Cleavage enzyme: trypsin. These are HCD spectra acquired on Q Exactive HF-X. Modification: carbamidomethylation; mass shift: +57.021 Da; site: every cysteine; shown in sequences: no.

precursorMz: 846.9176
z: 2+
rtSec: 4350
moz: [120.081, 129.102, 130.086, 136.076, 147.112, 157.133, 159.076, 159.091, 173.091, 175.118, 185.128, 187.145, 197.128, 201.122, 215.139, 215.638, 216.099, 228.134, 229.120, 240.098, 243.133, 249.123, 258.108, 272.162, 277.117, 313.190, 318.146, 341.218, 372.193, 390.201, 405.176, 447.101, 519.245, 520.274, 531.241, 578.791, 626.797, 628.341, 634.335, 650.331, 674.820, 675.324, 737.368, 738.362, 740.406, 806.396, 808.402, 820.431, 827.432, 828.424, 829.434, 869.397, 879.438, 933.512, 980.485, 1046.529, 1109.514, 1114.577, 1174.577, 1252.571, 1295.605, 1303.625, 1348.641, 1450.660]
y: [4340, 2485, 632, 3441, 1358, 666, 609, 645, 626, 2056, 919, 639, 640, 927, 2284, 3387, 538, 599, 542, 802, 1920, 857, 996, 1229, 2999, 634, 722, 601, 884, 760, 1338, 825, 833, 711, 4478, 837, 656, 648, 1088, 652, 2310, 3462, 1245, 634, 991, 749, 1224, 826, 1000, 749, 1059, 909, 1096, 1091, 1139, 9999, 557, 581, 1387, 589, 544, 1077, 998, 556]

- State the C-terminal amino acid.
  Arginine (R)

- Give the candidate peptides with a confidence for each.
  EIFEQPESVINTMR
Probability: 99%

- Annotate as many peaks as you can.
  immonium F 120.081, y1 175.118, a2 215.139, b2 243.133, b3-18 372.193, b3 390.201, internal FEQ 405.176, b4 519.245, y10-18^2 578.791, y5 634.335, y7 820.431, y9 1046.529, y10 1174.577, y11 1303.625

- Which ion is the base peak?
  The ion y9 gives the peak at m/z 1046.529; it corresponds to the last 9 residues (PESVINTMR), charge 1+.

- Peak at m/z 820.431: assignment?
  Assignment for m/z 820.431: y7, i.e. the last 7 residues (SVINTMR), charge 1+.

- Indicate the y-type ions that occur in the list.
  y1, y5, y7, y9, y10 and y11.